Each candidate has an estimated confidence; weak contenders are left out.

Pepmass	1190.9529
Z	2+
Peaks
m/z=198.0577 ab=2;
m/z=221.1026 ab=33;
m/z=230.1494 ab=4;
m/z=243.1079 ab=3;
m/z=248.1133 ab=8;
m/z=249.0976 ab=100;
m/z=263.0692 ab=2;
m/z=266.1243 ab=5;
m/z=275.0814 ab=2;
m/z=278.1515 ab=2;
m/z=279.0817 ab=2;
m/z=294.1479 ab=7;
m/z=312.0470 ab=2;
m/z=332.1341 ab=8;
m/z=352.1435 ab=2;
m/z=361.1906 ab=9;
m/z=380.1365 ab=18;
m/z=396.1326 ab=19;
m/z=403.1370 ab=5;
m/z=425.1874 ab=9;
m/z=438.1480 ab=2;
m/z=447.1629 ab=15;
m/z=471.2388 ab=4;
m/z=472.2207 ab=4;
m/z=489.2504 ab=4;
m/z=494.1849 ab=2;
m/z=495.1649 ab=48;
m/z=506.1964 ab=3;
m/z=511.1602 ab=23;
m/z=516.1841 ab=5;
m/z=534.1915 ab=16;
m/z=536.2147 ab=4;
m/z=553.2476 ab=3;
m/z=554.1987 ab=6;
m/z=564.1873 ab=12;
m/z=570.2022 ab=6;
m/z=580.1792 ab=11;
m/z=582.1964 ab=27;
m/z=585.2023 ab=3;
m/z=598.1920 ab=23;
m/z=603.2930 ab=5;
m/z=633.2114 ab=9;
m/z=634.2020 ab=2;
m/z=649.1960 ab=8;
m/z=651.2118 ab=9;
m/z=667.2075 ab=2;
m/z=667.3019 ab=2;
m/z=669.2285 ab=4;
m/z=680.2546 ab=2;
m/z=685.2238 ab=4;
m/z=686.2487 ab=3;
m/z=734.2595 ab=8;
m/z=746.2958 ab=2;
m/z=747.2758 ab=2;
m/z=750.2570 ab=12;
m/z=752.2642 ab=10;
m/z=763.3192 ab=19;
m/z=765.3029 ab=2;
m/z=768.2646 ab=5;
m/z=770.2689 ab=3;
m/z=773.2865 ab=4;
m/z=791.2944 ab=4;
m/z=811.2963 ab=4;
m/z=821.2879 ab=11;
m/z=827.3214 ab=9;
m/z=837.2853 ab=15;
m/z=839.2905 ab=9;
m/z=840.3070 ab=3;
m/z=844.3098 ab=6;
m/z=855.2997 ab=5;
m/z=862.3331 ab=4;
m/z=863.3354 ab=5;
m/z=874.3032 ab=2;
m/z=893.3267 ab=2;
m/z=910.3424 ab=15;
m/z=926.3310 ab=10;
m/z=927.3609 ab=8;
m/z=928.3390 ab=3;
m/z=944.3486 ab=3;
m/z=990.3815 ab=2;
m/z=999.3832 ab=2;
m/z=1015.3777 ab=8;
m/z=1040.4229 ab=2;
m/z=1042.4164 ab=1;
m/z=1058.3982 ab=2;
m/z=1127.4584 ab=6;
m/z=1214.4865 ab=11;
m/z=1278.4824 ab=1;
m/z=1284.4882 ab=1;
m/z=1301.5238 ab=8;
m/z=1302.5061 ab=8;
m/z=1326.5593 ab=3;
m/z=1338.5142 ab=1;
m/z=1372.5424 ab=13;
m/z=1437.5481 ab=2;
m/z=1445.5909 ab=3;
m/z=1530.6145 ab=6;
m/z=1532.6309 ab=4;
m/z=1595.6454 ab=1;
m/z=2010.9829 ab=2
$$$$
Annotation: [(294.1479, "y2 +M[Oxidation]K"), (425.1874, "y3 +M"), (553.2476, "y4 +Q"), (667.3019, "y5 +N"), (827.3214, "y6 +C[Carbamidomethyl]"), (990.3815, "y7 +Y"), (1278.4824, "y10 +SSN"), (1058.3982, "y19++"), (266.1243, "b2 +QH"), (686.2487, "b6"), (230.1494, "y2-CH4SO"), (361.1906, "y3-CH4SO"), (489.2504, "y4-CH4SO"), (536.2147, "y4-NH3"), (603.2930, "y5-CH4SO"), (763.3192, "y6-CH4SO"), (1040.4229, "y8-CH4SO"), (1127.4584, "y9-CH4SO"), (1214.4865, "y10-CH4SO"), (1301.5238, "y11-CH4SO"), (248.1133, "b2-H2O"), (249.0976, "b2-NH3"), (380.1365, "b3-NH3"), (494.1849, "b4-H2O"), (495.1649, "b4-NH3"), (582.1964, "b5-NH3"), (669.2285, "b6-NH3"), (770.2689, "b7-NH3"), (927.3609, "b9-H2O"), (928.3390, "b9-NH3"), (999.3832, "b10-NH3"), (403.1370, "int. C[Carbamidomethyl]NQ")]
Best hit: QHMDSSTSAASSSNYC[Carbamidomethyl]NQMM[Oxidation]K
ID confidence: about even, 60%
Runners-up: QHMDSSTSAASSSNYC[Carbamidomethyl]NQM[Oxidation]MK (less likely, 25%)
From protein: Ribonuclease pancreatic (RNASE1, P61823) | Taxon: Bos taurus

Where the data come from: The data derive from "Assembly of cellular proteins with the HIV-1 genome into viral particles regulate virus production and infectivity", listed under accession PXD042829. The sample material stems from Homo sapiens. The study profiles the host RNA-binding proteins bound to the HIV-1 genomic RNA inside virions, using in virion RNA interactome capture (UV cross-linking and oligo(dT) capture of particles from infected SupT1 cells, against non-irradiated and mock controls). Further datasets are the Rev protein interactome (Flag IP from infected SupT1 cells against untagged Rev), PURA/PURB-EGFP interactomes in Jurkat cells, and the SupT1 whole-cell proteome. Conditions of this sample: strain: SupT1; material: virion RNA interactome capture eluate (oligo(dT) capture of purified viral particles). The proteins underwent trypsin digestion. Analysis was carried out on Q Exactive. Fragment peaks have been charge-reduced to 1+ wherever their charge could be determined.